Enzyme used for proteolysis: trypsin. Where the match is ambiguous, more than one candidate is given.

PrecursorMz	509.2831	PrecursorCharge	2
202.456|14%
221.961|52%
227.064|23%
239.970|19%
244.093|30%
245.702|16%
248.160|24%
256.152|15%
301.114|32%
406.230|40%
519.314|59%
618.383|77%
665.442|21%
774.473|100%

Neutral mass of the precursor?
Take the m/z, subtract 1.00728, multiply what remains by 2, and you get 1016.552 Da.

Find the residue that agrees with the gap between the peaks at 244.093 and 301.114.
A gap of 57.021 fits glycine (G), residue mass 57.021.

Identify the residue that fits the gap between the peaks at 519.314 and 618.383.
They sit 99.069 apart, and that matches valine (V) (residue mass 99.068).

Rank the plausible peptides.
DQGVVLGTTK (0.99)

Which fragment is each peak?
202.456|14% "?"
221.961|52% "?"
227.064|23% "b2-NH3"
239.970|19% "?"
244.093|30% "b2"
245.702|16% "?"
248.160|24% "y2"
256.152|15% "?"
301.114|32% "b3"
406.230|40% "y4"
519.314|59% "y5"
618.383|77% "y6"
665.442|21% "?"
774.473|100% "y8"

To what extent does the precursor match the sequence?
The computed m/z is 509.2824; the error is therefore +1.4 ppm.

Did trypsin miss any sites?
No site was missed.